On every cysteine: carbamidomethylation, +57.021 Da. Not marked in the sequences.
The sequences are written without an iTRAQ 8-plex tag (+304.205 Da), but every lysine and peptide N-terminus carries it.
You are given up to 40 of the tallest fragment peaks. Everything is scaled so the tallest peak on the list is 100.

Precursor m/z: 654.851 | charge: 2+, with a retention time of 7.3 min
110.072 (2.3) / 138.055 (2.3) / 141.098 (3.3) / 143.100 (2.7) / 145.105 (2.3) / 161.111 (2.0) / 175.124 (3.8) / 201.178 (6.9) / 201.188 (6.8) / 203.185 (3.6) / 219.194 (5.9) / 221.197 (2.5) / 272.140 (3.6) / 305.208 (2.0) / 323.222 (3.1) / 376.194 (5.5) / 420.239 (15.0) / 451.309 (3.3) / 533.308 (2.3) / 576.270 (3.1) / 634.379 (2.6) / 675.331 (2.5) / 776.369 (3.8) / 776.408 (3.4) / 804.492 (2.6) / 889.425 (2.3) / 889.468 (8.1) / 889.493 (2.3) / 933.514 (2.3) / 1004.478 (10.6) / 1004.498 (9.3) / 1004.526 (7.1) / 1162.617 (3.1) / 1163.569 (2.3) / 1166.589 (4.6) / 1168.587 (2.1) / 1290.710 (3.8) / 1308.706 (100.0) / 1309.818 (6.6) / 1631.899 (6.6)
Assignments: y2-NH3 at 272.140, y3 at 376.194, b1 at 420.239, y5 at 576.270, b3 at 634.379, y6 at 675.331, y8 at 889.468, b6 at 933.514, p at 1308.706
Top hit: DITVAESNR (99%)
PTMs: only the fixed ones
Formula: C47[13C]7H93N16[15N]O20
Monoisotopic mass: 1307.6988 Da
Bonds covered: 4 of 8
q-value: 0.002
Measured neutral mass: 1307.687 Da

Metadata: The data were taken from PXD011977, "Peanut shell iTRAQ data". The sample was sourced from Arachis hypogaea. Proteolysis: trypsin. Mass spectrometer: TripleTOF 5600.